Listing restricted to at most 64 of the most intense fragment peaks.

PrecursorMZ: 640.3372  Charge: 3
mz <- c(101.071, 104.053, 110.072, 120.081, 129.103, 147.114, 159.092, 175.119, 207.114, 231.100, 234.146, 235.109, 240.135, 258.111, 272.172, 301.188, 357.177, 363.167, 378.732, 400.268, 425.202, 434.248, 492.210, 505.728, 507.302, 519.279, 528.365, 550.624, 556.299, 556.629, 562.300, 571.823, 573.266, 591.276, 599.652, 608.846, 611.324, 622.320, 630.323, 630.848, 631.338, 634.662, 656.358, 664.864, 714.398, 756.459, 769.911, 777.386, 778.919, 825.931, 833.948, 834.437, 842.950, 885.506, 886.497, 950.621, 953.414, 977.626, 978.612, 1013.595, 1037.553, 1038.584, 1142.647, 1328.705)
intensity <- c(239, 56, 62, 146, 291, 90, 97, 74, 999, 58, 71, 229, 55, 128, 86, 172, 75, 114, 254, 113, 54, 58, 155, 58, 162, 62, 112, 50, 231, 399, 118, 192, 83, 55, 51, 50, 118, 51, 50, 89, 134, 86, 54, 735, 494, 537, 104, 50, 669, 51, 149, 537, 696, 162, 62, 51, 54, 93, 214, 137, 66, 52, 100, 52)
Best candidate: SFQEVWEKEPMKKPR
Match confidence: 99%
Theoretical neutral mass: 1917.9771 Da; Precursor mass error: +6.6 ppm; Bonds covered: 13 of 14; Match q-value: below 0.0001; Source protein: Large ribosomal subunit protein uL5 (rpl5, Q6LXE0); Taxon: Methanococcus maripaludis; Neutral mass: 1917.990 Da
Fragment ions: y1+ 175.119 | y2+ 272.172 | y3+ 400.268 | y4+ 528.365 | y6+ 756.459 | y6++ 378.732 | y7+ 885.506 | y8+ 1013.595 | y8++ 507.302 | y9+ 1142.647 | y9++ 571.823 | y10++ 664.864 | y11++ 714.398 | y12++ 778.919 | y13++ 842.950 | y13+++ 562.300 | y14+++ 611.324 | b2+ 235.109 | b3+ 363.167 | b4+ 492.210 | b5+ 591.276 | y7-H2O++ 434.248 | y12-H2O++ 769.911 | y13-H2O++ 833.948 | y13-NH3++ 834.437 | b5-H2O+ 573.266 | a2+ 207.114 | precursor-NH3+++ 634.662 | int(QE) 258.111 | int(QEV) 357.177 | imm(Q) 101.071 | imm(M) 104.053 | imm(F) 120.081 | imm(W) 159.092

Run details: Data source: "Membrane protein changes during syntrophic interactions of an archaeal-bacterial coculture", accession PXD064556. Species in the dataset: Nitratidesulfovibrio vulgaris str. Hildenborough and Methanococcus maripaludis S2. The sample: material: whole cells; medium: CCMA medium, anaerobic, 37 °C; time: stationary phase. The peptides result from digestion with trypsin. Instrument = Orbitrap Exploris 480; fragmentation = HCD.